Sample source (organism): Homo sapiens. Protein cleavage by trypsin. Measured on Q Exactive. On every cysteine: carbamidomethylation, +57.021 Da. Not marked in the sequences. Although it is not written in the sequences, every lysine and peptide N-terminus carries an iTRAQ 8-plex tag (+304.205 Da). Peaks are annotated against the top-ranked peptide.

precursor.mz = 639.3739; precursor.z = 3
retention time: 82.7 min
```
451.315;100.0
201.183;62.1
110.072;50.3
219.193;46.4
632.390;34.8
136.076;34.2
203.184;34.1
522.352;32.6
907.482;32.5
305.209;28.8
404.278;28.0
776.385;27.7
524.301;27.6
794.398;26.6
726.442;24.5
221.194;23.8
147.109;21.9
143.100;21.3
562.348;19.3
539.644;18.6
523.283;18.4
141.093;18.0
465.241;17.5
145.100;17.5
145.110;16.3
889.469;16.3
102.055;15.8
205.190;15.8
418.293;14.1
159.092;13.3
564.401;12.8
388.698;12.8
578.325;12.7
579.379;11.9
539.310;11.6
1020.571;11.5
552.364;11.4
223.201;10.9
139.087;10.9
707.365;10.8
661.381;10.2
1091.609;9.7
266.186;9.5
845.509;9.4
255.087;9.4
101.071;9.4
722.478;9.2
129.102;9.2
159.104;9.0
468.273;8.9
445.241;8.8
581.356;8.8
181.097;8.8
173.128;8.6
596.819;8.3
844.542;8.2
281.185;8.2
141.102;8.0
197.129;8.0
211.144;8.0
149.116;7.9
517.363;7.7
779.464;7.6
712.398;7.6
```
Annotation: 451.32 is y1, 907.48 is b5, 305.21 is cleaved tag, 776.39 is b4-H2O, 794.40 is b4, 726.44 is y3, 562.35 is y2-NH3, 465.24 is b1, 889.47 is b5-H2O, 102.06 is E immonium, 578.33 is b2, 579.38 is y2, 1020.57 is b6, 707.37 is b3, 661.38 is y9-NH3++, 1091.61 is b7, 101.07 is Q immonium
Assignment: CIESLIAVFQK, 99%
Calculated mass: 1915.1062 Da | Error: -3.3 ppm | Source protein: Protein S100-A11 (S100A11, P31949) | Protein positions: 13-23 | Organism: Homo sapiens | Observed mass: 1915.100 Da | Residues whose order the peaks leave open: none